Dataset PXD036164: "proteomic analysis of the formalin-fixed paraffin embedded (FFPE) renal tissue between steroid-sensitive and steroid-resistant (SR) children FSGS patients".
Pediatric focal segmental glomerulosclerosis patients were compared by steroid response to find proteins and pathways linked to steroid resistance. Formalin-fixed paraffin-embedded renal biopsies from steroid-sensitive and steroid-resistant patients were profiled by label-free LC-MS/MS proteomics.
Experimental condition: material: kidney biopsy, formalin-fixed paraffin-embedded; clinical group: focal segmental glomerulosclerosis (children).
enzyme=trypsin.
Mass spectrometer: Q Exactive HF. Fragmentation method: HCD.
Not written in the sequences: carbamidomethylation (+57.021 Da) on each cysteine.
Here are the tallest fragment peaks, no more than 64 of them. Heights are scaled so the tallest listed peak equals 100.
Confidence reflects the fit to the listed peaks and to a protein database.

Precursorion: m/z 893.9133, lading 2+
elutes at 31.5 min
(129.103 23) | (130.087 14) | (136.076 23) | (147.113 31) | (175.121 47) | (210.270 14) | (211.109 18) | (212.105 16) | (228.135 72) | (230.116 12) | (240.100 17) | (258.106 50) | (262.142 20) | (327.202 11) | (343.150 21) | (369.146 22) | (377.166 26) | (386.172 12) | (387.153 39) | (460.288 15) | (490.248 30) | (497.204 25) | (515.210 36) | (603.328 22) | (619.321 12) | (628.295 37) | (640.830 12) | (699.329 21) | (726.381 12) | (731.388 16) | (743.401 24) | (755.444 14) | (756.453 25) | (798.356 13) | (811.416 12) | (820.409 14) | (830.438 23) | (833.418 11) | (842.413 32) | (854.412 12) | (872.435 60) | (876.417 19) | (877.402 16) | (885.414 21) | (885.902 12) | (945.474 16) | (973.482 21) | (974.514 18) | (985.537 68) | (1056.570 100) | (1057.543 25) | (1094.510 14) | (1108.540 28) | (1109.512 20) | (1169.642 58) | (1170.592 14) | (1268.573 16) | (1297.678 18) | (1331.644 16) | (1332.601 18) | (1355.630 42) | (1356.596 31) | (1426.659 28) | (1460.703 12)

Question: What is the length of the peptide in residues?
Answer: 16 amino acid residues.

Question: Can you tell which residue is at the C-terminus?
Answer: The residue is lysine (K).

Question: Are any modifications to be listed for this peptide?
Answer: No.

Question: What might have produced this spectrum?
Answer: MGTAASCYDVQIIDDK (confidence 0.99)

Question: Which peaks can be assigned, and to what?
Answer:
| m/z | ion |
|---|---|
| 147.113 | y1 |
| 262.142 | y2 |
| 377.166 | y3 |
| 490.248 | y4 |
| 603.328 | y5 |
| 731.388 | y6 |
| 945.474 | y8 |
| 1108.540 | y9 |
| 1268.573 | y10 |
| 1355.630 | y11 |
| 1426.659 | y12 |
| 129.103 | y1-H2O |
| 130.087 | y1-NH3 |
| 343.150 | b4-H2O |
| 136.076 | immonium Y |

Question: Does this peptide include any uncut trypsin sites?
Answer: No, none.

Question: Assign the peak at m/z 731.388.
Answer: The peak at m/z 731.388 belongs to y6, i.e. the last 6 residues (QIIDDK), charge 1+.

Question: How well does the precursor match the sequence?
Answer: Expected m/z 893.9029; deviation +11.6 ppm.